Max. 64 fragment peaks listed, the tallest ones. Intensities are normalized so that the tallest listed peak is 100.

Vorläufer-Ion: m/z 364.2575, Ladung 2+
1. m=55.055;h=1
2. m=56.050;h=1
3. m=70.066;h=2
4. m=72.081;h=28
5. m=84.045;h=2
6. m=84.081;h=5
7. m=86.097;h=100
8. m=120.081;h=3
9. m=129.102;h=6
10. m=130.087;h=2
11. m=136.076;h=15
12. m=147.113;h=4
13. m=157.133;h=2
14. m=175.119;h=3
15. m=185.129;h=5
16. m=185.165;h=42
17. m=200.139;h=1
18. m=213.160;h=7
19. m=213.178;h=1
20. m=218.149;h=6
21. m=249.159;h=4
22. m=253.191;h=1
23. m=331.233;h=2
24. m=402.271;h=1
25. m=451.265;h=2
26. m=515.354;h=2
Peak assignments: 72.081 [V immonium], 84.081 [K-NH3 immonium], 86.097 [L/I immonium], 129.102 [y1-H2O], 130.087 [y1-NH3], 147.113 [y1], 157.133 [int(IA-CO)], 185.129 [int(IA)], 185.165 [a2], 200.139 [y2-H2O], 213.160 [b2], 218.149 [y2], 331.233 [y3], 402.271 [y4], 515.354 [y5]
Proposed peptide: LVIAIAK
Confidence: 99%
PTMs: none; Calculated mass: 726.5004 Da; Matched intensity: 85%; Protein: NAD kinase (nadK, A0A0B6ABP8); Residues: 89-95; Precursor neutral mass: 726.500 Da

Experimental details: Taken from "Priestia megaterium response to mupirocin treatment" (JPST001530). The sample originates from Priestia megaterium NBRC 15308 = ATCC 14581. Sample details: strain: NBRC 15308 (ATCC 14581). Enzyme used for proteolysis: trypsin. Mass spectrometer: Q Exactive.